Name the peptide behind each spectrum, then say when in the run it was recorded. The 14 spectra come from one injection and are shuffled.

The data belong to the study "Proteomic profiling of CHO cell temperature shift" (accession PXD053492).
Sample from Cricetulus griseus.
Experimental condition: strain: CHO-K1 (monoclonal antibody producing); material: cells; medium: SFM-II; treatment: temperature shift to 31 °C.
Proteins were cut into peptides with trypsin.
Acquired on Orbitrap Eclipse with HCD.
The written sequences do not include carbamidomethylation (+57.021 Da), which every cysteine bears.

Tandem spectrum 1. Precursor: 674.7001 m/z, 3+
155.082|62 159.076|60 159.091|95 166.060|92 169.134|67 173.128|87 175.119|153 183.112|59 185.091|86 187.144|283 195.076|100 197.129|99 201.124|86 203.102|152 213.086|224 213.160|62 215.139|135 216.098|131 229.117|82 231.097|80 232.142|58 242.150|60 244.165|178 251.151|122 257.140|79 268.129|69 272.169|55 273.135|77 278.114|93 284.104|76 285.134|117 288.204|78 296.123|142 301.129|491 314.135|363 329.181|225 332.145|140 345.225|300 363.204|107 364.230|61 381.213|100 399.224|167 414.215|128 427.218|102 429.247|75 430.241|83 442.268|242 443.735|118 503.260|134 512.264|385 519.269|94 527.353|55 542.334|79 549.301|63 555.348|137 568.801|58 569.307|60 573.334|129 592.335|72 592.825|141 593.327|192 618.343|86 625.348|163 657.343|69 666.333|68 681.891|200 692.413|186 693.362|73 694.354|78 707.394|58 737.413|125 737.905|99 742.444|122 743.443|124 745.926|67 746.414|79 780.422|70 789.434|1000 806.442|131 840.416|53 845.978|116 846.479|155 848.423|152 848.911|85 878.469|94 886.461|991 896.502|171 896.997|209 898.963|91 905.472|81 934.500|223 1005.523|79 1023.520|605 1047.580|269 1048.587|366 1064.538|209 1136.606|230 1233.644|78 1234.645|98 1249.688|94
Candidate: ETTISQLLIHPTDLDIGR (99%)
Assignments: 173.128 int(IS-28); 175.119 y1; 183.112 int(IS-18); 187.144 int(TI-28); 197.129 int(TI-18); 201.124 int(IS); 203.102 a2; 213.086 b2-18; 215.139 int(TI); 216.098 int(SQ); 229.117 int(DL); 231.097 b2; 232.142 y2; 242.150 int(QL); 251.151 int(IH); 314.135 b3-18; 329.181 int(ISQ); 332.145 b3; 345.225 y3; 399.224 int(LDIG); 427.218 b4-18; 442.268 int(ISQL); 443.735 y8^2+; 503.260 y9-18^2+; 512.264 y9^2+; 568.801 y10^2+; 569.307 y10^2+ isotope; 573.334 y5; 625.348 y11^2+; 681.891 y12^2+; 737.413 y13-17^2+; 745.926 y13^2+; 780.422 y14-18^2+; 789.434 y14^2+; 845.978 y15^2+; 846.479 y15^2+ isotope; 886.461 y8; 896.502 y16^2+; 896.997 y16^2+ isotope; 1023.520 y9; 1136.606 y10; 1249.688 y11
tR = 104.9 min

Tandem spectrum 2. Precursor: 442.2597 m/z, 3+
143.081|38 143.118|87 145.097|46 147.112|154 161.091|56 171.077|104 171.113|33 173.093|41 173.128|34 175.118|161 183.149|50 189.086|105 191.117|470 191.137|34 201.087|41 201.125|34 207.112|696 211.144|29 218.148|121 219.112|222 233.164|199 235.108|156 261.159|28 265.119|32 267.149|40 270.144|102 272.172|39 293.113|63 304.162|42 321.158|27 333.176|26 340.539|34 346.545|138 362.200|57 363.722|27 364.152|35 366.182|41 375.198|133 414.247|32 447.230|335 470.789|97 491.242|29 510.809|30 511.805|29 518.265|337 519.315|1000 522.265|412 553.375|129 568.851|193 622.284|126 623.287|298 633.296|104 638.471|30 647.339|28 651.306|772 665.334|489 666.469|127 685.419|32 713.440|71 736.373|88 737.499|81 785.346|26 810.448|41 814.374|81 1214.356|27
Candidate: STVPLTQRPGIR (99%)
Assignments: 161.091 a2; 171.077 b2-18; 175.118 y1; 189.086 b2; 270.144 b3-18; 346.545 y9^3+; 363.722 y6^2+; 414.247 y7^2+; 470.789 y8^2+; 519.315 y9^2+; 568.851 y10^2+
Probable second peptide in the scan: AYEFAER/2 at m/z 443.21, with 235.108 b2; 304.162 y2; 364.152 b3; 375.198 y3; 522.265 y4; 651.306 y5; 814.374 y6
tR = 42.8 min

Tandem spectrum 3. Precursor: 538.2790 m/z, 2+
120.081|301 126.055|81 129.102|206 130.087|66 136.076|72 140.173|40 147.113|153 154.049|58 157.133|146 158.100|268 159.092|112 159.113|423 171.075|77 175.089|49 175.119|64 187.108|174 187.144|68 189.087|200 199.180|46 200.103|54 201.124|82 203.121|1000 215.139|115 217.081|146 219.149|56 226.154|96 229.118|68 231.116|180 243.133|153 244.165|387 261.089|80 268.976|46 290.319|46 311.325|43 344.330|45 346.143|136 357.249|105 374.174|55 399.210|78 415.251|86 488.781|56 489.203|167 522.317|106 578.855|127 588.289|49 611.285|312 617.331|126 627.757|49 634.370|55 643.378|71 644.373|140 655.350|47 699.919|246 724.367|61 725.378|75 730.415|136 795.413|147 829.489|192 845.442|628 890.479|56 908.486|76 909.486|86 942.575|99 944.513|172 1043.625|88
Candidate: MVDIMELPK (99%)
Assignments: 129.102 y1-18; 130.087 y1-17; 147.113 y1; 203.121 a2; 226.154 y2-18; 231.116 b2; 244.165 y2; 346.143 b3; 357.249 y3; 374.174 int(IME); 489.203 int(DIME); 617.331 y5; 730.415 y6; 845.442 y7; 944.513 y8
Probable second peptide in the scan: SVMAQWLAIPDHSR/3 at m/z 537.61, with 175.119 y1; 187.108 b2; 399.210 y3; 611.285 y5; 724.367 y6; 795.413 y7
tR = 87.3 min

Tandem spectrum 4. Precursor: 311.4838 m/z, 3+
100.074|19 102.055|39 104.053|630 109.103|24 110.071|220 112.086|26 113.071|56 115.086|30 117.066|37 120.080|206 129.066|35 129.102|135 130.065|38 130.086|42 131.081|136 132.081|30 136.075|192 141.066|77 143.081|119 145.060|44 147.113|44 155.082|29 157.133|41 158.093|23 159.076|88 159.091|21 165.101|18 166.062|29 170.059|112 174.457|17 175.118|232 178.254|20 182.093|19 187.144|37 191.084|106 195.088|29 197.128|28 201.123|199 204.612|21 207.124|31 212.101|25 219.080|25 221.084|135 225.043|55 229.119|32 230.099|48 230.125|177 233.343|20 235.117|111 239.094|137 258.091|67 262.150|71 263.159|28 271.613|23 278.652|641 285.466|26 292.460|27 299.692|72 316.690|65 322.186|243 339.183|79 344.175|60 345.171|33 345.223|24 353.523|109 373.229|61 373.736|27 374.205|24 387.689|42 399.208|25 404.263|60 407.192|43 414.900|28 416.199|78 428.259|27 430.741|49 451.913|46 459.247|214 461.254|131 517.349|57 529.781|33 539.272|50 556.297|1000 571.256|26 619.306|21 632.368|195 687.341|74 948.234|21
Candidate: TGSMPHFR (99%)
Assignments: 104.053 imm(M); 110.071 imm(H); 112.086 imm(R-17); 117.066 int(GS-28); 120.080 imm(F); 131.081 a2; 141.066 b2-18; 145.060 int(GS); 158.093 y1-17; 159.076 b2; 175.118 y1; 191.084 int(SM-28); 207.124 int(PH-28); 219.080 int(SM); 230.125 y3^2+; 235.117 int(PH); 278.652 y4^2+; 322.186 y2; 344.175 y5^2+; 387.689 y6^2+; 407.192 y7-18^2+; 416.199 y7^2+; 459.247 y3; 539.272 y4-17; 556.297 y4; 687.341 y5
tR = 32.7 min

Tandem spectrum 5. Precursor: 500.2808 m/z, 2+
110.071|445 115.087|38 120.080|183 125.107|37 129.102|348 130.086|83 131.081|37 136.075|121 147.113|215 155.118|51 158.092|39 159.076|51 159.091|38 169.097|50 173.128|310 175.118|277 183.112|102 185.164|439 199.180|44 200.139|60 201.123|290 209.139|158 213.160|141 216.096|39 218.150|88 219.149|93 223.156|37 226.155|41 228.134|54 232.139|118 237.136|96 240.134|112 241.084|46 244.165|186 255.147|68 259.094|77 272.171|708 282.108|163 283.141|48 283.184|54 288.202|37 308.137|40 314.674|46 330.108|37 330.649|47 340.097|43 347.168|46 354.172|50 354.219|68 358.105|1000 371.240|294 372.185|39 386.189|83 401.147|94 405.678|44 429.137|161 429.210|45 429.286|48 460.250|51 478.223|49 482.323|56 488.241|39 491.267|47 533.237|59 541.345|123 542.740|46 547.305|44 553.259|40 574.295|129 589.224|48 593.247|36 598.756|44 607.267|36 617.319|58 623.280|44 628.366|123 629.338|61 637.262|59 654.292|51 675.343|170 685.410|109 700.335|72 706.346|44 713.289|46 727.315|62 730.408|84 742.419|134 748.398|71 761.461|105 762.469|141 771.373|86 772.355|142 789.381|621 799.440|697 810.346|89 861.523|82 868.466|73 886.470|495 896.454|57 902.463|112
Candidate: LSGGGSGIPVR (98%)
Assignments: 158.092 y1-17; 173.128 a2; 175.118 y1; 183.112 b2-18; 201.123 b2; 240.134 b3-18; 354.172 b5-18; 371.240 y3; 372.185 b5; 541.345 y5; 742.419 y8; 799.440 y9; 868.466 y10-18; 886.470 y10
tR = 41.3 min

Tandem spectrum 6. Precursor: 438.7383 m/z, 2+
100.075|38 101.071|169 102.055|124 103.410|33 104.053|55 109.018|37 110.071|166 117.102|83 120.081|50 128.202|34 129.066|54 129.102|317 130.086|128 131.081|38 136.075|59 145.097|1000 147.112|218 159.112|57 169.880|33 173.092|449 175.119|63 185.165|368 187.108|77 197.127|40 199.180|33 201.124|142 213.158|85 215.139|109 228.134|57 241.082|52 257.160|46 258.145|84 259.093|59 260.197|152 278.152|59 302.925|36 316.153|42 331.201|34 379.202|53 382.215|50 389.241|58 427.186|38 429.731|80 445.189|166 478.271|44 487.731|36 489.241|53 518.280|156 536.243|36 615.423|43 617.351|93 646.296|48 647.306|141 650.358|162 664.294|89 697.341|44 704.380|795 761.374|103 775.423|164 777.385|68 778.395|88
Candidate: TASVEEIK (90%)
Assignments: 102.055 imm(E); 129.102 y1-18; 130.086 y1-17; 145.097 a2; 147.112 y1; 159.112 int(SV-28); 173.092 b2; 187.108 int(SV); 241.082 int(EE-18); 258.145 int(ASV); 259.093 int(EE); 260.197 y2; 379.202 y7-18^2+; 389.241 y3; 429.731 parent-18^2+; 518.280 y4; 617.351 y5; 704.380 y6; 775.423 y7
tR = 31.7 min

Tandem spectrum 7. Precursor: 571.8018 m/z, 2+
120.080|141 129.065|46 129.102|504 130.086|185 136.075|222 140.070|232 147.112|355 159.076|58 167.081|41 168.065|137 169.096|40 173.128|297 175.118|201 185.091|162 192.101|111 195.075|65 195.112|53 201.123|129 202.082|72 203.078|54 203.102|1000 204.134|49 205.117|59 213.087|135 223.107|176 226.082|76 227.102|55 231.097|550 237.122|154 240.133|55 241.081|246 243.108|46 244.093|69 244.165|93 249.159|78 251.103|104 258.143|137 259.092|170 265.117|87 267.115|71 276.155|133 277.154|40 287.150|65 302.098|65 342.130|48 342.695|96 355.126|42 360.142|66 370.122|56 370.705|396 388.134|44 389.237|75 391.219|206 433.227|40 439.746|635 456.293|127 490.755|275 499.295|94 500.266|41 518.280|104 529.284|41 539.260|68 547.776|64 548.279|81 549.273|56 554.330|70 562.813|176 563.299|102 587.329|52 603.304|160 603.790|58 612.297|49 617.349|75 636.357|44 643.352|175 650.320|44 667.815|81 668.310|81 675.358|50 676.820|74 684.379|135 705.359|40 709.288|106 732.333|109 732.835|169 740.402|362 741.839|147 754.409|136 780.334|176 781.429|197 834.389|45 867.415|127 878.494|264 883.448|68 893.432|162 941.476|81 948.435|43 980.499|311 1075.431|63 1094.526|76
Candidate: YTPPPHFVGK (99%)
Assignments: 120.080 imm(F); 129.102 y1-18; 130.086 y1-17; 136.075 imm(Y); 147.112 y1; 204.134 y2; 237.122 a2; 265.117 b2; 342.695 y6^2+; 391.219 y7^2+; 439.746 y8^2+; 587.329 y5; 675.358 int(PPPHFV); 684.379 y6; 781.429 y7; 878.494 y8
Probable second peptide in the scan: TEEEENPEHVEIEK/3 at m/z 571.26, with 231.097 b2; 276.155 y2; 360.142 b3; 389.237 y3; 518.280 y4; 617.349 y5; 754.409 y6; 883.448 y7; 980.499 y8
tR = 40.0 min

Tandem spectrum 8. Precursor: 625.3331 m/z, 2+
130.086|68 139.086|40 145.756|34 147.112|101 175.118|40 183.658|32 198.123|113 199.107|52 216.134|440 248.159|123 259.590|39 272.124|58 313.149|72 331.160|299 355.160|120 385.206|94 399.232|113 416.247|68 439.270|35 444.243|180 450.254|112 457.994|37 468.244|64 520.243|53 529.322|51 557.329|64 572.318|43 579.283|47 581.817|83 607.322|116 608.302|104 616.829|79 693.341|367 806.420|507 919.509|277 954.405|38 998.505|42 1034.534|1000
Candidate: SKDIINETTTK (99%)
Assignments: 130.086 y1-17; 147.112 y1; 198.123 b2-18; 199.107 b2-17; 216.134 b2; 248.159 y2; 313.149 b3-18; 331.160 b3; 416.247 a4; 444.243 b4; 450.254 y4; 557.329 b5; 581.817 y10^2+; 693.341 y6; 806.420 y7; 919.509 y8; 1034.534 y9
tR = 27.4 min

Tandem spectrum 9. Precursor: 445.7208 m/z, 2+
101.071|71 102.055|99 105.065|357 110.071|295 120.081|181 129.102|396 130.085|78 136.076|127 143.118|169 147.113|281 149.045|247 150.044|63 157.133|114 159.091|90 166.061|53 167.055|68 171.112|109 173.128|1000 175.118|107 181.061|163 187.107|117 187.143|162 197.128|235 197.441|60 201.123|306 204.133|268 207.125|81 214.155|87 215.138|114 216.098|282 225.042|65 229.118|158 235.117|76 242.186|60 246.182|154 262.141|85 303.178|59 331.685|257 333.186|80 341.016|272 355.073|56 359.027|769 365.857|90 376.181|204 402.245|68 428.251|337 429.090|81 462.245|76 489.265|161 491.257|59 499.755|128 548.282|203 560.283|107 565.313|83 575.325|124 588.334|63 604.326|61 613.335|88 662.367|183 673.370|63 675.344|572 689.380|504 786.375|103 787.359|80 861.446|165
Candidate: SQWLNDK (99%)
Assignments: 101.071 imm(Q); 129.102 y1-18; 130.085 y1-17; 147.113 y1; 159.091 imm(W); 216.098 b2; 262.141 y2; 376.181 y3; 489.265 y4; 675.344 y5; 786.375 y6-17
tR = 40.4 min

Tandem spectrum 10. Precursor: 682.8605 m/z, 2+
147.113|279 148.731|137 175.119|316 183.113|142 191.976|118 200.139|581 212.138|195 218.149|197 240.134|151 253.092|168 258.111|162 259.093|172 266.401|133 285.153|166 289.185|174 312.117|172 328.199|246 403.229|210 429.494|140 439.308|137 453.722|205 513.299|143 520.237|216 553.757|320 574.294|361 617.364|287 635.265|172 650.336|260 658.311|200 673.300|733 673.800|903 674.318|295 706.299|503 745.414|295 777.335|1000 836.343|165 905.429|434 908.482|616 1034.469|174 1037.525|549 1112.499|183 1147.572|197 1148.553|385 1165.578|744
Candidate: AKQEYQTLNAAK (99%)
Assignments: 147.113 y1; 183.113 b2-17; 200.139 b2; 218.149 y2; 289.185 y3; 328.199 b3; 403.229 y4; 574.294 b10^2+; 617.364 y6; 745.414 y7; 908.482 y8; 1037.525 y9; 1147.572 b10; 1148.553 y10-17; 1165.578 y10
tR = 26.2 min

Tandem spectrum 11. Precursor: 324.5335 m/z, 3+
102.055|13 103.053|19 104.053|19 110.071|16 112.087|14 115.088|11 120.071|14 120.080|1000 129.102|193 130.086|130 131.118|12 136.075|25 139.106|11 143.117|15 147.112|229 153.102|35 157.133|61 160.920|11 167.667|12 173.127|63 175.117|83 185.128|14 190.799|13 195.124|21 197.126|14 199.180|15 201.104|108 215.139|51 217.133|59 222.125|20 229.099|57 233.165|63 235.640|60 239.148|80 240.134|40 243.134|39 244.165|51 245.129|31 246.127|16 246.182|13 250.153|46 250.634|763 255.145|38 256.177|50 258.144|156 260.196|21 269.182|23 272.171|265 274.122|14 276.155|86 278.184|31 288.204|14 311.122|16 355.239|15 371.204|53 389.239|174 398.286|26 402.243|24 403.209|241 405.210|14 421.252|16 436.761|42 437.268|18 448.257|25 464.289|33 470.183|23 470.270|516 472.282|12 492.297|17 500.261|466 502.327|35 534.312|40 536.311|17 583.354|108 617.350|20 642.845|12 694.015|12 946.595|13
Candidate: VRVDILEK (99%)
Assignments: 102.055 imm(E); 112.087 imm(R-17); 120.080 b2-17^2+; 129.102 y1-18; 130.086 y1-17; 147.112 y1; 195.124 y3^2+; 215.139 int(LE-28); 235.640 b4^2+; 239.148 b2-17; 243.134 int(LE); 256.177 b2; 258.144 y2-18; 276.155 y2; 355.239 b3; 371.204 int(RVD); 389.239 y3; 436.761 y7^2+; 470.270 b4; 502.327 y4; 583.354 b5; 617.350 y5
tR = 47.9 min

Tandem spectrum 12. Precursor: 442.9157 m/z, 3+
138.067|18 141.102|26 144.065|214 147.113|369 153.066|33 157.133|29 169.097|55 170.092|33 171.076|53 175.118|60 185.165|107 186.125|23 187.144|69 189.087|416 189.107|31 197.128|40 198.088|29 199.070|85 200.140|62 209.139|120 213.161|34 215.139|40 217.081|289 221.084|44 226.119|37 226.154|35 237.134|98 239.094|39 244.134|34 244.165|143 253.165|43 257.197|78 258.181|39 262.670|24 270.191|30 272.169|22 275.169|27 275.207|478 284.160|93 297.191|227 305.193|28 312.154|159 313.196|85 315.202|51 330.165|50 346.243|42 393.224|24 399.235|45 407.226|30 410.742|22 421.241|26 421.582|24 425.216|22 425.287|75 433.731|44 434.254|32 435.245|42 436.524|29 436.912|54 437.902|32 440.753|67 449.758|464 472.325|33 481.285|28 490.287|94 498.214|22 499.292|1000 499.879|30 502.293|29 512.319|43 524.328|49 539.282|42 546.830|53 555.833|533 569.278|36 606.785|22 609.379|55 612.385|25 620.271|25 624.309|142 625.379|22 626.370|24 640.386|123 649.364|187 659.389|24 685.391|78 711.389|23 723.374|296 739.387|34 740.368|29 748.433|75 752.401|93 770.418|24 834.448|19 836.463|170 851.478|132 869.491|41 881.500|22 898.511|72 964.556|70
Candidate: DTIVGRPPTDKK (99%)
Assignments: 147.113 y1; 185.165 int(IV-28); 187.144 int(TI-28); 189.087 a2; 197.128 int(TI-18); 199.070 b2-18; 213.161 int(IV); 215.139 int(TI); 217.081 b2; 257.197 y2-18; 258.181 y2-17; 275.207 y2; 312.154 b3-18; 313.196 int(VGR); 330.165 b3; 436.912 parent-18^3+; 440.753 y8-18^2+; 449.758 y8^2+; 490.287 y9-18^2+; 499.292 y9^2+; 539.282 int(PPTDK); 546.830 y10-18^2+; 555.833 y10^2+; 685.391 y6; 836.463 b8; 898.511 y8
Probable second peptide in the scan: HVFGQAVK/2 at m/z 443.25, with 237.134 b2; 569.278 b5; 649.364 y6; 739.387 b7; 748.433 y7
tR = 25.0 min

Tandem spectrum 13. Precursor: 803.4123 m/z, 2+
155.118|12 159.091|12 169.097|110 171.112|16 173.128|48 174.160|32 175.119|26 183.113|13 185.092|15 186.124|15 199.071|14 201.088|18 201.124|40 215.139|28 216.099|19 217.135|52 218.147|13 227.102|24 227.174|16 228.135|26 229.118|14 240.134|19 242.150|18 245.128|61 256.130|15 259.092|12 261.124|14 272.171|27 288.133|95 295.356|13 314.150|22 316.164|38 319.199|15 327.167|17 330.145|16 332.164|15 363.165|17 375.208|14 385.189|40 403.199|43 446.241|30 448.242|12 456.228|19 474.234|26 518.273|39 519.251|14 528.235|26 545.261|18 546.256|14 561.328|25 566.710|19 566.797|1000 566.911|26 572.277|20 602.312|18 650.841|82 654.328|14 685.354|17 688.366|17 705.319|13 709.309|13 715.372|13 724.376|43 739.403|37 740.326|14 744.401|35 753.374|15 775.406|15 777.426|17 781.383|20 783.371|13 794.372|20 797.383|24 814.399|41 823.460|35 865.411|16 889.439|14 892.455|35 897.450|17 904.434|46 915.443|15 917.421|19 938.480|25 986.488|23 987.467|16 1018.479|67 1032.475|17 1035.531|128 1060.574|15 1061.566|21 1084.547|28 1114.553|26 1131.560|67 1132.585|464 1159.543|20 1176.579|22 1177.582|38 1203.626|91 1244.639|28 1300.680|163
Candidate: ASFPAPPDYVLETAK (99%)
Assignments: 169.097 int(PA); 201.124 y2-17; 217.135 int(FP-28); 218.147 y2; 245.128 int(FP); 288.133 b3-18; 316.164 int(FPA); 319.199 y3; 385.189 b4-18; 403.199 b4; 446.241 a5; 448.242 y4; 456.228 b5-18; 474.234 b5; 518.273 y9^2+; 561.328 y5; 566.797 y10^2+; 602.312 y11^2+; 650.841 y12^2+; 685.354 int(PPDYVL); 715.372 y13-18^2+; 724.376 y13^2+; 783.371 b8; 823.460 y7; 938.480 y8; 1035.531 y9; 1132.585 y10; 1203.626 y11; 1300.680 y12
tR = 92.2 min

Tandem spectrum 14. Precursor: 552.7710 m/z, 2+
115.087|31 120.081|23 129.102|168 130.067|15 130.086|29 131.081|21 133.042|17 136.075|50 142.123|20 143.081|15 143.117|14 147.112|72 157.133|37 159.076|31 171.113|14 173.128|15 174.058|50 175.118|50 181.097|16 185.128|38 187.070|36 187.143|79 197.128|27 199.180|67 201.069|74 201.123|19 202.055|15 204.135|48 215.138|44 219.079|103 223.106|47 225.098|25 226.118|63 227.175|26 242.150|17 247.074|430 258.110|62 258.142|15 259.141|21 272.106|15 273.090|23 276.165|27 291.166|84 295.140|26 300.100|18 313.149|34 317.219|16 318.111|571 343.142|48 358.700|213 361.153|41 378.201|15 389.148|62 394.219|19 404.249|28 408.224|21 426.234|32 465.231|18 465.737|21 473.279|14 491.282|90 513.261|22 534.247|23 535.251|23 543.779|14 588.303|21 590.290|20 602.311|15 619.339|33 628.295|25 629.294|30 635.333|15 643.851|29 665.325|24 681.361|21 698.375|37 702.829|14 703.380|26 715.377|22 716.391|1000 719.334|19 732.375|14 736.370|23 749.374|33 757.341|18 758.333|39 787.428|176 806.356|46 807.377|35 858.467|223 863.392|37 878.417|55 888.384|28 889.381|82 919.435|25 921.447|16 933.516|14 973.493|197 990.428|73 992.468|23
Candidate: MDAAPQSLSGK (99%)
Assignments: 115.087 int(AA-28); 129.102 y1-18; 130.086 y1-17; 143.081 int(AA); 147.112 y1; 159.076 int(DA-28); 173.128 int(SL-28); 187.070 int(DA); 201.123 int(SL); 204.135 y2; 219.079 a2; 226.118 int(PQ); 247.074 b2; 258.110 int(DAA); 258.142 int(LSG); 291.166 y3; 295.140 int(PQS-18); 300.100 b3-18; 313.149 int(PQS); 318.111 b3; 358.700 y7^2+; 361.153 a4; 389.148 b4; 394.219 y8^2+; 404.249 y4; 426.234 int(PQSL); 491.282 y5; 602.311 y6-17; 619.339 y6; 698.375 y7-18; 716.391 y7; 787.428 y8; 858.467 y9; 973.493 y10
tR = 40.2 min